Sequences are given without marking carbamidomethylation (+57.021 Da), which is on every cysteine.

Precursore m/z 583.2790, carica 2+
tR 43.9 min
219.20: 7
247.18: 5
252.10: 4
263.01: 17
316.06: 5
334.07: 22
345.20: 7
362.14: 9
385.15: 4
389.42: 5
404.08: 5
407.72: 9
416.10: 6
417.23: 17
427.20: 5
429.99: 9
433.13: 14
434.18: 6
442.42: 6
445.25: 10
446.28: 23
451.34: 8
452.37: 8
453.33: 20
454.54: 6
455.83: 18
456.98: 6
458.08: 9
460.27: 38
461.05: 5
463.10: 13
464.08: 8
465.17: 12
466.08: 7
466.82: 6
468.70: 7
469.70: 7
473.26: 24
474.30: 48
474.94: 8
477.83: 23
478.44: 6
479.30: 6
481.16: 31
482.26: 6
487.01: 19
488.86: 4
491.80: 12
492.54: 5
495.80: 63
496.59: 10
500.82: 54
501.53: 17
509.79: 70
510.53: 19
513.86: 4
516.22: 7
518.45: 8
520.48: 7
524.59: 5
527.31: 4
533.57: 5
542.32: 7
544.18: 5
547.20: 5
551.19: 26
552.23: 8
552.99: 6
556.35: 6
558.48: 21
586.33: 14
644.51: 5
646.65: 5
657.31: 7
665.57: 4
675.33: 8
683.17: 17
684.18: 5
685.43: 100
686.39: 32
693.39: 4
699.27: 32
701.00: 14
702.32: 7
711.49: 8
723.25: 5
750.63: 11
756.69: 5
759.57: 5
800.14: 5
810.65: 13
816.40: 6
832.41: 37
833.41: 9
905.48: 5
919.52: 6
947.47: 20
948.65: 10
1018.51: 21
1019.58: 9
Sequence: TSRQIVM[+15.9949]DAE (prob. 99%)
Mods: oxidation on M7 | Error: -0.9 ppm | Bond coverage: 7 of 9 | From protein: Probable sphingolipid long chain base-responsive protein pil1 (pil1, O74960) | Observed mass: 1164.543 Da
Annotation: y2 219.20, y3 334.07, b3 345.20, a4 445.25, y4-H2O 463.10, b4 473.26, b8²⁺ 474.30, y4 481.16, y4 13C 482.26, b9²⁺ 509.79, b5 586.33, y6-H2O 675.33, b6 685.43, b6 13C 686.39, y6 693.39, b7 832.41, b7 13C 833.41, a8 919.52, b8 947.47, b8 13C 948.65, b9 1018.51, b9 13C 1019.58

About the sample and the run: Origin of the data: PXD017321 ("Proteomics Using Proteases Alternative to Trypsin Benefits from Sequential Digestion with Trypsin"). This sample is of Schizosaccharomyces pombe OY26 origin. Experimental condition: strain: oy26; material: whole cell lysate; extract: in-gel digest with GluC. Proteins were cut into peptides with Glu-C. Data were collected with CID fragmentation on LTQ Orbitrap Elite. Fragment tolerance: 0.5 m/z.